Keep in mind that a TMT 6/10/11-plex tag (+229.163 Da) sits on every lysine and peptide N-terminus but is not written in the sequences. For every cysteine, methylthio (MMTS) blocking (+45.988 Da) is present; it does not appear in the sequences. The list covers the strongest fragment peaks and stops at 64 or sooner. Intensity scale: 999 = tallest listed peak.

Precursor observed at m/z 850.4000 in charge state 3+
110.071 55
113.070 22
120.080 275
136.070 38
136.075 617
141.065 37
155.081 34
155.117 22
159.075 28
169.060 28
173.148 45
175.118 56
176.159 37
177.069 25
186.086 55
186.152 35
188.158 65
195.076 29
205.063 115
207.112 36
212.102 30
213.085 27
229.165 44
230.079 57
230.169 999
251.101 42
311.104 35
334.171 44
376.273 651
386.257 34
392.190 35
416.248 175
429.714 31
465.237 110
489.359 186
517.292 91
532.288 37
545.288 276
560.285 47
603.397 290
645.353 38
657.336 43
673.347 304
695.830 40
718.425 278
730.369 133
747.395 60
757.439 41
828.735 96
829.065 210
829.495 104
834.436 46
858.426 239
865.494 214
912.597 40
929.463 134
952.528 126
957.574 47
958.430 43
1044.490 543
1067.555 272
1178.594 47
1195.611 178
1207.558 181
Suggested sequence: WEQGQADYM[+15.9949]GADSFDNIK
Confidence: high, 99%
Mods: oxidation on M9 | Formula: C106[13C]8H167N25[15N]2O37S | Matched intensity: 80% | Bonds covered: 16 of 17 | Neutral mass: 2548.178 Da
Fragment annotation:
mz,ion
120.080,immonium F
136.075,immonium Y
177.069,int(M[+15.9949]G-CO)
186.086,int(QG)
205.063,int(M[+15.9949]G)
230.169,whole tag
311.104,int(YM[+15.9949])
376.273,y1
416.248,b1
489.359,y2
517.292,a2
545.288,b2
603.397,y3
645.353,a3
673.347,b3
718.425,y4
730.369,b4
829.065,p-CH4SO+++
858.426,b5
865.494,y5
929.463,b6
952.528,y6
1044.490,b7
1067.555,y7
1178.594,y9-NH3
1195.611,y9
1207.558,b8

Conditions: Species in the dataset: Mus musculus and Rattus norvegicus. The digestion used trypsin. Data acquired on Q Exactive HF.